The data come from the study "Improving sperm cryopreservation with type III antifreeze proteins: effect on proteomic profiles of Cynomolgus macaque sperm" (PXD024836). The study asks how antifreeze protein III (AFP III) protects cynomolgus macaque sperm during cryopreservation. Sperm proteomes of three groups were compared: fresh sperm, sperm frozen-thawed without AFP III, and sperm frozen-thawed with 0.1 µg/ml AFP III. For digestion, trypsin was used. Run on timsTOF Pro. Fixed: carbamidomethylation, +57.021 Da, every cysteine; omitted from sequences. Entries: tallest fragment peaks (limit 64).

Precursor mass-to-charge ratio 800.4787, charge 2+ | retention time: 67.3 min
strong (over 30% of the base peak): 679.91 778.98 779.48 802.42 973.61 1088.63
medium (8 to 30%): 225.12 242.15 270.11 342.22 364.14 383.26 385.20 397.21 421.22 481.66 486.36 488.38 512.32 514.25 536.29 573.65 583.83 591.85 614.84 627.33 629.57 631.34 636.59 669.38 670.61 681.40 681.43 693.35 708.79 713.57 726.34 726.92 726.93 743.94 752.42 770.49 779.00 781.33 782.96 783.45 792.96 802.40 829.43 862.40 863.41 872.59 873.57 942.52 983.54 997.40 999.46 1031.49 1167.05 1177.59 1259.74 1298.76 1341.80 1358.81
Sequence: IQVK(carb)DTTIATILLK
Conf.: 45%
Runners-up: IQVK(carb)DTTLATILLK (prob. 45%)
I/L variants: identical fragment masses.
Neutral mass: 1598.943 Da
Annotation (first sequence): {"225.12": "b2-NH3+", "242.15": "b2+", "486.36": "y4+", "512.32": "b4+", "627.33": "b5+", "679.91": "y12++", "743.94": "y13++", "829.43": "b7+", "872.59": "y8+", "942.52": "b8+", "973.61": "y9+", "1088.63": "y10+", "1259.74": "y11+", "1341.80": "y12-NH3+", "1358.81": "y12+"}